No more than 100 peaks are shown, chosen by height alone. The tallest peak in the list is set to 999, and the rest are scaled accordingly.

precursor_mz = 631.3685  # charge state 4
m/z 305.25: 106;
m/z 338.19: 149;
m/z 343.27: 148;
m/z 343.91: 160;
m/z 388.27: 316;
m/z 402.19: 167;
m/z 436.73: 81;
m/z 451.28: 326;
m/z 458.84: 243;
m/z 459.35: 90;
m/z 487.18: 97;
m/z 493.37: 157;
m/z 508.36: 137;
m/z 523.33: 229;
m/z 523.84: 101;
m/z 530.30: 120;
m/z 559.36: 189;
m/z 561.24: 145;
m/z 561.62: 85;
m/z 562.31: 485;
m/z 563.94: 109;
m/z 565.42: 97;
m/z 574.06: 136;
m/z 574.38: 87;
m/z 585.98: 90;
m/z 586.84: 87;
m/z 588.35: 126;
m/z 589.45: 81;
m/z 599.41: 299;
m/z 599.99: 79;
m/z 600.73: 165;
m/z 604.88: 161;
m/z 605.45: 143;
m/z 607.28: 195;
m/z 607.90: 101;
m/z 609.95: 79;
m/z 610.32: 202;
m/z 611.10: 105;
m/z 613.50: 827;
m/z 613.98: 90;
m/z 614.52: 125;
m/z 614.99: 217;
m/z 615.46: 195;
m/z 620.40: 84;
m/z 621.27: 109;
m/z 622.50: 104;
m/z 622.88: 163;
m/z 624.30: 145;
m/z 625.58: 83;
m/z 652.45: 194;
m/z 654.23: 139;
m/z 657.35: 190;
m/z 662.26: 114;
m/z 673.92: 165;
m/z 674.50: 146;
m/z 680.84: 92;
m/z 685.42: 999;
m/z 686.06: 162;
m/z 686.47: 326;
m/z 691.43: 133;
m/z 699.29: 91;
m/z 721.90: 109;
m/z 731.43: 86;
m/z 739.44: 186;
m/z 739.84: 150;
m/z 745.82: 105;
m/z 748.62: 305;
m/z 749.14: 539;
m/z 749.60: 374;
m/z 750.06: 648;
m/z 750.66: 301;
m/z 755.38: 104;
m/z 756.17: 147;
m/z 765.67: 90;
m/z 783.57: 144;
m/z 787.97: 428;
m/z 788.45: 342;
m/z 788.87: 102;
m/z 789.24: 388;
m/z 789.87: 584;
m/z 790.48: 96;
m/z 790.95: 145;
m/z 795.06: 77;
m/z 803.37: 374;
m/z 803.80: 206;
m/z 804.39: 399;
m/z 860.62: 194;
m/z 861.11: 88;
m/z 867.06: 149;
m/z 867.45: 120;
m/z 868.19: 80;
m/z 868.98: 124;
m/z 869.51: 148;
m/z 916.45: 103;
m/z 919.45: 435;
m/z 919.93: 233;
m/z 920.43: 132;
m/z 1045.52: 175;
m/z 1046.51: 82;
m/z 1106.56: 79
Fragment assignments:
m/z 451.28: y1+ +K(tmtpro)
m/z 588.35: y2+ +H
m/z 685.42: y3+ +P
m/z 739.44: y7++
m/z 804.39: y8++ +E
m/z 860.62: y9++ +L
m/z 562.31: b3+ +(tmtpro)-AAD
m/z 803.37: b5+ +LQ
m/z 916.45: b6+ +L
m/z 1045.52: b7+ +E
m/z 523.33: b7++
m/z 919.45: b11++
m/z 795.06: y8-H2O++
m/z 657.35: b4-H2O+
m/z 1046.51: b7+ M+1
Ranking:
1. (tmtpro)-AADLQLEMTQK(tmtpro)PHK(tmtpro)	confident, 99%
Modified residues: a TMTpro tag on the N-terminus, a TMTpro tag on K11 and a TMTpro tag on K14
Monoisotopic mass: 2521.4508 Da
Precursor error: -2.3 ppm
Source protein: Branched-chain-amino-acid aminotransferase, mitochondrial (BCAT2, O15382)
Residues: 34-47
Residues the ladder does not order: A1-D3, L4-Q5, M8-K11

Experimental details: Origin (species): Homo sapiens. Conditions of this sample: material: cultured cells; mixed conditions: mesothelioma patient-derived cell lines 7T, 8T, 13T and healthy primary control cells. Digestion: trypsin. MS instrument: Orbitrap Fusion Lumos | fragmentation: CID. Fragment m/z values are accurate only to about 0.5.